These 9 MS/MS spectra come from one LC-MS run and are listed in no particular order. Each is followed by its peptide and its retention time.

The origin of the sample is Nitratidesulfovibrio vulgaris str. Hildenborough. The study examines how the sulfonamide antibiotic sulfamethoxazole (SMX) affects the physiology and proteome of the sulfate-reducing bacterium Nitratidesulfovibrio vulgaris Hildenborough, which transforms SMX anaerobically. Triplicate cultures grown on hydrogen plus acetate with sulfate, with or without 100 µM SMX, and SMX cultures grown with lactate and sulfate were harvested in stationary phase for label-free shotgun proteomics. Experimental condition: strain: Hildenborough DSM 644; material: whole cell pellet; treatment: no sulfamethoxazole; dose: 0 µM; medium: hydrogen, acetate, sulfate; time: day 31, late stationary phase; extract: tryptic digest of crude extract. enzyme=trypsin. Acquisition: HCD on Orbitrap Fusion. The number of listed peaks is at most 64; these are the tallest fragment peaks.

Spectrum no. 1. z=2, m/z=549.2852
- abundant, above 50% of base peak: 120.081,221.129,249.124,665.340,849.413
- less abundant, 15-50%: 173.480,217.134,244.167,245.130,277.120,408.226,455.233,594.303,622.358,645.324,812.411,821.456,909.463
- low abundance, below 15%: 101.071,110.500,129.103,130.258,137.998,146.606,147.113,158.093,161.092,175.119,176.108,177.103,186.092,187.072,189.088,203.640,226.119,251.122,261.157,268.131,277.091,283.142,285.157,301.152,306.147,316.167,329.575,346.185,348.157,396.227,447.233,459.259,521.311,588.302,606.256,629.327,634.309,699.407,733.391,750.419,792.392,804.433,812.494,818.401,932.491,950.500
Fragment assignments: 147.113 is y1 | 261.157 is y2 | 408.226 is y3 | 521.311 is y4 | 622.358 is y5 | 750.419 is y6 | 821.456 is y7 | 950.500 is y8 | 277.120 is b2 | 348.157 is b3 | 129.103 is y1-H2O | 733.391 is y6-NH3 | 804.433 is y7-NH3 | 932.491 is y8-H2O | 249.124 is a2 | 283.142 is int AQT-H2O | 301.152 is int AQT | 101.071 is imm. Q | 120.081 is imm. F
Proposed sequence: FEAQTIFNK
Confidence: near certain
RT: 50.3 min

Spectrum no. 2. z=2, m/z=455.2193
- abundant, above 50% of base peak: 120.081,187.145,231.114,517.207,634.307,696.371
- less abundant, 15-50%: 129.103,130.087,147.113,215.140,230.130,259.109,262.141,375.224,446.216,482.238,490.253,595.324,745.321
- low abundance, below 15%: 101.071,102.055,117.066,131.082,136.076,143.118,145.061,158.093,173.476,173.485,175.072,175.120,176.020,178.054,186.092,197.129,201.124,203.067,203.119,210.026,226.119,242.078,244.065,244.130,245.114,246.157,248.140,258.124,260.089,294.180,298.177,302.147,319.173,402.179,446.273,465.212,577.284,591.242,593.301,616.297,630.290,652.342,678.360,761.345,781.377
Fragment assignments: 147.113 is y1 | 262.141 is y2 | 375.224 is y3 | 490.253 is y4 | 577.284 is y5 | 634.307 is y6 | 781.377 is y7 | 129.103 is y1-H2O | 130.087 is y1-NH3 | 244.130 is y2-H2O | 245.114 is y2-NH3 | 616.297 is y6-H2O | 258.124 is b2-H2O | 259.109 is b2-NH3 | 402.179 is b4-H2O | 517.207 is b5-H2O | 630.290 is b6-H2O | 745.321 is b7-H2O | 101.071 is a1 | 248.140 is a2 | 446.216 is precursor-H2O++ | 117.066 is int GS-CO | 145.061 is int GS | 175.072 is int SD-CO | 203.067 is int SD | 242.078 is int GSD-H2O | 260.089 is int GSD | 120.081 is imm. F
Proposed sequence: QFGSDLDK
Confidence: near certain
RT: 29.6 min

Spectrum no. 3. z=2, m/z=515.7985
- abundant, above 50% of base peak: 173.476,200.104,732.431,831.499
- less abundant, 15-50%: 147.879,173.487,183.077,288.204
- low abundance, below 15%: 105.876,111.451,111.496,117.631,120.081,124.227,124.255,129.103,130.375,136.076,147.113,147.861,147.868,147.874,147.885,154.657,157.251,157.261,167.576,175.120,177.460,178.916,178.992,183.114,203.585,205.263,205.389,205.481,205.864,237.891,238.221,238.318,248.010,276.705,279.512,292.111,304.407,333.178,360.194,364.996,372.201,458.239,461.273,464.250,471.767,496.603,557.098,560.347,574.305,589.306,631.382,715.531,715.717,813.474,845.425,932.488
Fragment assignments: 147.113 is y1 | 333.178 is y3 | 461.273 is y4 | 560.347 is y5 | 631.382 is y6 | 732.431 is y7 | 831.499 is y8 | 200.104 is b2 | 129.103 is y1-H2O | 471.767 is y9-NH3++ | 183.077 is b2-NH3
Proposed sequence: AQVTAVKGEK
Confidence: near certain
RT: 27.0 min

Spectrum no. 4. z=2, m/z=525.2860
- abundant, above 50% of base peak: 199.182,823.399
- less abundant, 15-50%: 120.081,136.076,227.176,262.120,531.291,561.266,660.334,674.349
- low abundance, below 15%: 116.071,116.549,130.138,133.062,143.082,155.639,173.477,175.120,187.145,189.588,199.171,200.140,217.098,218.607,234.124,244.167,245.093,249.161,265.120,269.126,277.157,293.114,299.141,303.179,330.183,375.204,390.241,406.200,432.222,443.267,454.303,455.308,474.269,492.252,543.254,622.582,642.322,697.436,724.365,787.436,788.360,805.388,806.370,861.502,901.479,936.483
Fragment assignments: 175.120 is y1 | 474.269 is y4 | 531.291 is y5 | 660.334 is y6 | 823.399 is y7 | 936.483 is y8 | 227.176 is b2 | 390.241 is b3 | 642.322 is y6-H2O | 805.388 is y7-H2O | 806.370 is y7-NH3 | 199.182 is a2 | 249.161 is int IY-CO | 265.120 is int YE-CO | 277.157 is int IY | 293.114 is int YE | 406.200 is int IYE | 136.076 is imm. Y
Proposed sequence: LIYEGGLER
Confidence: near certain
RT: 43.7 min

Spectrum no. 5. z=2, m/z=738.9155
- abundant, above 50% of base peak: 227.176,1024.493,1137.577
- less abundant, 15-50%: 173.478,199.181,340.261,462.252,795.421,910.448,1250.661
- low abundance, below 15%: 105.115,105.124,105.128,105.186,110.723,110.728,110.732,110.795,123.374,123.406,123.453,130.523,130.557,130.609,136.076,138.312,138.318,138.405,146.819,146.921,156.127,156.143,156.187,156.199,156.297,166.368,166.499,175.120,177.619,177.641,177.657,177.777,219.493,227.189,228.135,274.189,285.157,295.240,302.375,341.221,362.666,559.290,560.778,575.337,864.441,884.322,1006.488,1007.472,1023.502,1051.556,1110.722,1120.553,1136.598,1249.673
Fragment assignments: 175.120 is y1 | 274.189 is y2 | 462.252 is y4 | 575.337 is y5 | 795.421 is y7 | 910.448 is y8 | 1024.493 is y9 | 1137.577 is y10 | 1250.661 is y11 | 227.176 is b2 | 340.261 is b3 | 1007.472 is y9-NH3 | 1120.553 is y10-NH3 | 560.778 is y10-NH3++ | 199.181 is a2 | 228.135 is int LN | 341.221 is int ILN | 136.076 is imm. Y
Proposed sequence: ILILNN(+0.98)GYLGMVR
Confidence: near certain
RT: 102.1 min

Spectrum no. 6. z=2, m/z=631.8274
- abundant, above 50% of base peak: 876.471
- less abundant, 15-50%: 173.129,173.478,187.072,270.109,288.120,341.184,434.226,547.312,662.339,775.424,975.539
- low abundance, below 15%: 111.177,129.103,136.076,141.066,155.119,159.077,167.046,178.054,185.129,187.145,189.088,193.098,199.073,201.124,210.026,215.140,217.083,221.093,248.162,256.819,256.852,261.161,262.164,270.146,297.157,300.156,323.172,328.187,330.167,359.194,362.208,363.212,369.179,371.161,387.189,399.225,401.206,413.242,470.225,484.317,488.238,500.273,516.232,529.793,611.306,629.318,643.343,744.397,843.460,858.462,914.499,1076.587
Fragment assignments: 248.162 is y2 | 434.226 is y4 | 547.312 is y5 | 662.339 is y6 | 775.424 is y7 | 876.471 is y8 | 975.539 is y9 | 1076.587 is y10 | 187.072 is b2 | 288.120 is b3 | 387.189 is b4 | 488.238 is b5 | 129.103 is y1-H2O | 359.194 is y3-H2O | 858.462 is y8-H2O | 529.793 is y10-H2O++ | 270.109 is b3-H2O | 369.179 is b4-H2O | 470.225 is b5-H2O | 159.077 is a2 | 173.129 is int TV-CO | 187.145 is int TL-CO | 189.088 is int DT-CO | 199.073 is int DT-H2O | 201.124 is int TV | 215.140 is int TL | 217.083 is int DT | 300.156 is int LGE | 330.167 is int TLD | 399.225 is int LDLG | 401.206 is int LGET
Proposed sequence: ADTVTLDLGETK
Confidence: near certain
RT: 42.2 min

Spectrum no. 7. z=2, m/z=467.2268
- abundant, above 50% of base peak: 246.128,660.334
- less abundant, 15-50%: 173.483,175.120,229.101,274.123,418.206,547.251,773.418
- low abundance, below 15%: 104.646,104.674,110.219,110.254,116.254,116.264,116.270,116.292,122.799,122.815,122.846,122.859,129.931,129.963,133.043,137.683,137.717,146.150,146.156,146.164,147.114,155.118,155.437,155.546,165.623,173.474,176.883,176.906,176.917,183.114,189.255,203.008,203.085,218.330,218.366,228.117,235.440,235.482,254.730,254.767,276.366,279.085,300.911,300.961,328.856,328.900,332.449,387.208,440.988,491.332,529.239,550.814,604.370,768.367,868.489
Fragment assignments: 175.120 is y1 | 418.206 is y4 | 547.251 is y5 | 660.334 is y6 | 773.418 is y7 | 274.123 is b2 | 387.208 is b3 | 529.239 is y5-H2O | 133.043 is a1 | 246.128 is a2
Proposed sequence: C(+57.02)LLEGADR
Confidence: near certain
RT: 36.4 min

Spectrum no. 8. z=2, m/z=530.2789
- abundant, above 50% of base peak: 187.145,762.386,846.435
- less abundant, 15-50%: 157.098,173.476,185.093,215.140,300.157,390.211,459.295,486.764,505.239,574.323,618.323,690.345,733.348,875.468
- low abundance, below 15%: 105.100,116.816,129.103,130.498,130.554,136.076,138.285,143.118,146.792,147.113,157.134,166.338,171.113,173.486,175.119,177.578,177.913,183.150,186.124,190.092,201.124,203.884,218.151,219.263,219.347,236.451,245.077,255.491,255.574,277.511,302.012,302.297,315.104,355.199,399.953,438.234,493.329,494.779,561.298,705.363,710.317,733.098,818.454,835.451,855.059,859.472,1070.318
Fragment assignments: 147.113 is y1 | 218.151 is y2 | 459.295 is y5 | 574.323 is y6 | 705.363 is y7 | 762.386 is y8 | 875.468 is y9 | 438.234 is y9++ | 486.764 is y10++ | 185.093 is b2 | 355.199 is b4 | 129.103 is y1-H2O | 201.124 is y2-NH3 | 157.098 is a2
Proposed sequence: SPIGMN(+0.98)GALAK
Confidence: near certain
RT: 45.4 min

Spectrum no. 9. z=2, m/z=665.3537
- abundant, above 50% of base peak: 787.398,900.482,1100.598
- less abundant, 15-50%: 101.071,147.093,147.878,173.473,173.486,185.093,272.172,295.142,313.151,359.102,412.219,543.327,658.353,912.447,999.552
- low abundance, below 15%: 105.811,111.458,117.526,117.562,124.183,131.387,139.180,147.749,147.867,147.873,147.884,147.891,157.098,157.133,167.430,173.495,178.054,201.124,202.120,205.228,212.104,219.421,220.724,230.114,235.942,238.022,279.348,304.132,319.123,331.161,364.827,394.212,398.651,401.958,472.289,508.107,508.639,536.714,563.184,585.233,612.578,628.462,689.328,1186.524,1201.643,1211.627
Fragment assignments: 272.172 is y2 | 472.289 is y4 | 543.327 is y5 | 658.353 is y6 | 900.482 is y8 | 999.552 is y9 | 1100.598 is y10 | 1201.643 is y11 | 230.114 is b2 | 331.161 is b3 | 212.104 is b2-H2O | 313.151 is b3-H2O | 412.219 is b4-H2O | 101.071 is a1 | 202.120 is a2 | 201.124 is int TV
Proposed sequence: (+57.02)-ATTVLEDATVPR
Confidence: very likely
RT: 40.9 min